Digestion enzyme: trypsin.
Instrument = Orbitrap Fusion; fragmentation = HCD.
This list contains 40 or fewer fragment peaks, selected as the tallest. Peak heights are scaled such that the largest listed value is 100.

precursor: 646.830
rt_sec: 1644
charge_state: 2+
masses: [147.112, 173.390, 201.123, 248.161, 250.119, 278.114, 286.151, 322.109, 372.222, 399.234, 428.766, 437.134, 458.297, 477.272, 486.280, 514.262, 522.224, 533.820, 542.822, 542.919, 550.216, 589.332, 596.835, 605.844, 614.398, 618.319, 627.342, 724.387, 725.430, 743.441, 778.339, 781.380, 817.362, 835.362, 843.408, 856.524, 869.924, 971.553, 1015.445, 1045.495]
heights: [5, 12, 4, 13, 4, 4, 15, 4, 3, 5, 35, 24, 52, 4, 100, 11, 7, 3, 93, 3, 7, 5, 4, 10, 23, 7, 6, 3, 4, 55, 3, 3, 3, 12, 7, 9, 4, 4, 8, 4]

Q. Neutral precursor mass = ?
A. The value is 1291.645 Da, the product of (m/z − 1.00728) and 2.

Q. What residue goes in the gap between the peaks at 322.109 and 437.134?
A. Observed difference: 115.025. Matching residue: aspartate (D). Residue mass: 115.027.

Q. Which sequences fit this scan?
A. GC[Trioxidation]LDIERPITK - fairly confident

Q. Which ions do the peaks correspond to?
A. y1 = 147.11; y2 = 248.16; internal ER = 286.15; b3 = 322.11; y6 2+ = 372.22; internal IER = 399.23; y7 2+ = 428.77; b4 = 437.13; y4 = 458.30; y8-H2O 2+ = 477.27; y8 2+ = 486.28; internal DIER = 514.26; a5 = 522.22; y9-H2O 2+ = 533.82; y9 2+ = 542.82; b5 = 550.22; y5 = 614.40; y10 2+ = 618.32; y6-H2O = 725.43; y6 = 743.44; b7 = 835.36; y7 = 856.52; y8 = 971.55; b9 = 1045.50

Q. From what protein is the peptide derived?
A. Phage tail sheath protein (FEAC_28460, A0A0D8FR14), residues 367 to 377.

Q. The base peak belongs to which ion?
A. The signal at m/z 486.280 is annotated y8 2+: the last 8 residues (DIERPITK), charge 2+.

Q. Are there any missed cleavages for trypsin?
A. Missed cleavages: none.

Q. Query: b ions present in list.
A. b3, b4, b5, b7 and b9.